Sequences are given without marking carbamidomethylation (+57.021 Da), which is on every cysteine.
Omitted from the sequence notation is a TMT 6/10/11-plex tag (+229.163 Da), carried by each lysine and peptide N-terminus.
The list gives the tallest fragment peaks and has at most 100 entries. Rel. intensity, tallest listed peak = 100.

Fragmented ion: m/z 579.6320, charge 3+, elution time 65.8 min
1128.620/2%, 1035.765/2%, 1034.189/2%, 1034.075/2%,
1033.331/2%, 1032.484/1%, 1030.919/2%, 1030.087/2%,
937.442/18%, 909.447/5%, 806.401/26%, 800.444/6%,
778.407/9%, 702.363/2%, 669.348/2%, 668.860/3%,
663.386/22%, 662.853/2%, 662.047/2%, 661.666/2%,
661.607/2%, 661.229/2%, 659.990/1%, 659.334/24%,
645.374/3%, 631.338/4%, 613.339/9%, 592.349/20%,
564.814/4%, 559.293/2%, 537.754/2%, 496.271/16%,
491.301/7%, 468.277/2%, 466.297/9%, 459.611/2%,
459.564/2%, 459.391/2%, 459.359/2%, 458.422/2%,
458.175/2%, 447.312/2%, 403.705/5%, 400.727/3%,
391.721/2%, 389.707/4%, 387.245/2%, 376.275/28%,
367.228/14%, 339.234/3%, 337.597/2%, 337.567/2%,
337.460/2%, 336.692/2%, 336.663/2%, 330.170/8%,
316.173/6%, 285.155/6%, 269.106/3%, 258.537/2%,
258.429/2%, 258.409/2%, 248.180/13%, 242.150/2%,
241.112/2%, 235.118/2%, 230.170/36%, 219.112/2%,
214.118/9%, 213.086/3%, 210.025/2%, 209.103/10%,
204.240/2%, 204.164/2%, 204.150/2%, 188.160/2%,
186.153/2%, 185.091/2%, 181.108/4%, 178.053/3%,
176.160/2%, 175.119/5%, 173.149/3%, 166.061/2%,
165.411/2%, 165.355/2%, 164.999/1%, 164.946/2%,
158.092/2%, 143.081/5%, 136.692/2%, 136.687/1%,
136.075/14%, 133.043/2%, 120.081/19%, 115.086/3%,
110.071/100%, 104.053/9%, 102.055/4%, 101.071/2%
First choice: HEYFMHATDK (prob. 99%)
Modified residues: only the fixed ones; Precursor mass error: -0.9 ppm; Measured neutral mass: 1735.874 Da; Order not shown by the fragments: none
Annotated peaks:
y1: 376.275
y2: 491.301
y3: 592.349
y4: 663.386
y5: 800.444
y5^2: 400.727
b1: 367.228
b2: 496.271
b3: 659.334
b3^2: 330.170
b4: 806.401
b4^2: 403.705
b5: 937.442
b6^2: 537.754
y4-H2O: 645.374
y5-H2O^2: 391.721
a1: 339.234
a2: 468.277
a3: 631.338
a4: 778.407
a5: 909.447
internal HA-CO: 181.108
internal HA: 209.103
internal MH-CO: 241.112
internal MH: 269.106
E immonium: 102.055
M immonium: 104.053
H immonium: 110.071
F immonium: 120.081
Y immonium: 136.075
whole tag: 230.170

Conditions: Species of origin: Mus musculus. Experimental condition: material: primary lung fibroblasts; tmt channels: control, hypoosmotic, hyperosmotic, low temperature, high temperature (duplicates) mixed in one run. The protein sample was treated with trypsin for digestion. Fragmentation was carried out by HCD, with Q Exactive as the instrument.